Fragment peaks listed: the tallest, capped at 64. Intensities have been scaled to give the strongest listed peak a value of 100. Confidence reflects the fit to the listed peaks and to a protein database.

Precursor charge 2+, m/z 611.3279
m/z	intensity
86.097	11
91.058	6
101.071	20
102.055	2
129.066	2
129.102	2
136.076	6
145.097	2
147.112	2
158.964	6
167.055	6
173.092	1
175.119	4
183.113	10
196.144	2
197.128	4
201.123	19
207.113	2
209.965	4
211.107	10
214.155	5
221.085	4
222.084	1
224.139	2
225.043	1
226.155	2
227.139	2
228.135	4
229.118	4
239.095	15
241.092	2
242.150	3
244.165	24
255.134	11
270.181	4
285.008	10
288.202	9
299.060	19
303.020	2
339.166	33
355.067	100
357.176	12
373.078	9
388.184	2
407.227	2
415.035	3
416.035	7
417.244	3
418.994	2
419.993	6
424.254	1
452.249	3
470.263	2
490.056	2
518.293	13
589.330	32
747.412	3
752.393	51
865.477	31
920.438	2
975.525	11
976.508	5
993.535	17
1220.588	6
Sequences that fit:
1. EVQLYATELR (0.99)
Modified residues: none; Chemical formula: C54H88N14O18; Calculated mass: 1220.6401 Da; Error: +0.9 ppm; Matched intensity: 52%; Protein: Putative arsenical pump-driving ATPase ArsA (arsA, A0A060HJ98); Species: Nitrososphaera viennensis; Residues the ladder does not order: E1-V2
Ions assigned:
86.097	11	L/I immonium
91.058	6	unassigned
101.071	20	Q immonium
102.055	2	a(1)
129.066	2	unassigned
129.102	2	unassigned
136.076	6	Y immonium
145.097	2	int AT-CO
147.112	2	unassigned
158.964	6	unassigned
167.055	6	unassigned
173.092	1	int AT
175.119	4	y(1)
183.113	10	unassigned
196.144	2	unassigned
197.128	4	unassigned
201.123	19	a(2)
207.113	2	unassigned
209.965	4	unassigned
211.107	10	b(2)-H2O
214.155	5	int QL-CO
221.085	4	unassigned
222.084	1	unassigned
224.139	2	unassigned
225.043	1	unassigned
226.155	2	unassigned
227.139	2	unassigned
228.135	4	int VQ
229.118	4	b(2)
239.095	15	unassigned
241.092	2	unassigned
242.150	3	int QL
244.165	24	unassigned
255.134	11	unassigned
270.181	4	unassigned
285.008	10	unassigned
288.202	9	y(2)
299.060	19	unassigned
303.020	2	unassigned
339.166	33	b(3)-H2O
355.067	100	unassigned
357.176	12	b(3)
373.078	9	unassigned
388.184	2	unassigned
407.227	2	unassigned
415.035	3	unassigned
416.035	7	unassigned
417.244	3	y(3)
418.994	2	unassigned
419.993	6	unassigned
424.254	1	unassigned
452.249	3	b(4)-H2O
470.263	2	b(4)
490.056	2	unassigned
518.293	13	y(4)
589.330	32	y(5)
747.412	3	unassigned
752.393	51	y(6)
865.477	31	y(7)
920.438	2	unassigned
975.525	11	y(8)-H2O
976.508	5	y(8)-NH3
993.535	17	y(8)
1220.588	6	unassigned

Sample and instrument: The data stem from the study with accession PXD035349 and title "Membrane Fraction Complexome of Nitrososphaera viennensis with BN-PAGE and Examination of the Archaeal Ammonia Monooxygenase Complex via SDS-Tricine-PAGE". The analysed material came from Nitrososphaera viennensis EN76. Sample details: strain: EN76; material: membrane fraction; medium: freshwater medium with ammonium chloride and pyruvate; setting: continuous bioreactor culture; extract: n-dodecyl-beta-D-maltoside solubilised membrane proteins, gel bands. Protease used: trypsin. Acquired on Q Exactive HF. These are deconvoluted peaks, so an ion of higher charge, the precursor included, can appear at its 1+ m/z.